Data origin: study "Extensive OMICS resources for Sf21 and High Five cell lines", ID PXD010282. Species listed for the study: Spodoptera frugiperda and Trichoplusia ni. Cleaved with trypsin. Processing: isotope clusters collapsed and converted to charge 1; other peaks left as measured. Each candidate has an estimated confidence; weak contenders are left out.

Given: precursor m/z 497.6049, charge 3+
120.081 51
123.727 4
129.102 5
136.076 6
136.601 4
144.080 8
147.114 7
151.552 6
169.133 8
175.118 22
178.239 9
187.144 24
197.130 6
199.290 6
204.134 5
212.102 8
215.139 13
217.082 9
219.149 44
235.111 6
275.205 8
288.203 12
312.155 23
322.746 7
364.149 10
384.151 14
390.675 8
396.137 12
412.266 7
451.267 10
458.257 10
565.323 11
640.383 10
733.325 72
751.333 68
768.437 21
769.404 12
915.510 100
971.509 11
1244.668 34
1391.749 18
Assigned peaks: {"y7": 915.510, "imm. F": 120.081, "a2": 219.149, "y10": 1244.668, "internal-TI-CO": 187.144, "y6": 768.437, "y11": 1391.749, "internal-TI": 215.139, "y9++": 565.323, "y7++": 458.257, "internal-FDT": 364.149, "y5": 640.383, "internal-DT": 217.082, "y2": 275.205, "y1": 147.114, "y3": 412.266, "internal-TI-H2O": 197.130, "y1-H2O": 129.102}
Best candidate: VFDTIFQDLHKK
Posterior probability: 99%
Modifications: none
Elemental formula: C70H107N17O19
Source protein: Uncharacterized protein LOC113495269 isoform X1 (LOC113495269, A0A7E5VN75)
Location: 159-170
Organism: Trichoplusia ni
Measured neutral mass: 1489.793 Da
Order not fixed by the main ion series: T4-I5, D8-L9